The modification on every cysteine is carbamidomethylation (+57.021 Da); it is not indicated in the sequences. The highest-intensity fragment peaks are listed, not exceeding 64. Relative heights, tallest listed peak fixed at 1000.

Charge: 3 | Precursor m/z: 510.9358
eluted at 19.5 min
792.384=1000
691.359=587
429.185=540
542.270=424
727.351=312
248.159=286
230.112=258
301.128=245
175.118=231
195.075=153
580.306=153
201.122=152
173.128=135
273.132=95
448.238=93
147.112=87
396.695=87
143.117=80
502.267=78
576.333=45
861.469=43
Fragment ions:
m/z 147.112: y1 +K
m/z 248.159: y2 +T
m/z 448.238: y4 +AE
m/z 576.333: y5 +K
m/z 691.359: y6 +N(deam)
m/z 861.469: y8 +GL
m/z 301.128: b2 +HY
m/z 429.185: b4 +GA
m/z 542.270: b5 +L
m/z 727.351: b7 +QG
m/z 273.132: a2
Ranked matches:
1) HYGALQGLN(deam)KAETK, probability 98%
Mods: deamidation on N9 | Error: +1.2 ppm | Matched intensity: 54% | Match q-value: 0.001 | Observed mass: 1529.786 Da

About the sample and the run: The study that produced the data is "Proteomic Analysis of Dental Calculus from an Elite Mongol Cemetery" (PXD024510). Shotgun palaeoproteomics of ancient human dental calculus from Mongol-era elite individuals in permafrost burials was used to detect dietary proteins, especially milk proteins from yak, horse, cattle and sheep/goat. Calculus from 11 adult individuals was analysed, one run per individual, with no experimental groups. Sample conditions: organism: Homo sapiens; material: dental calculus (archaeological); extract: SP3 protein extraction, trypsin digest. Enzymatic digestion was performed using trypsin.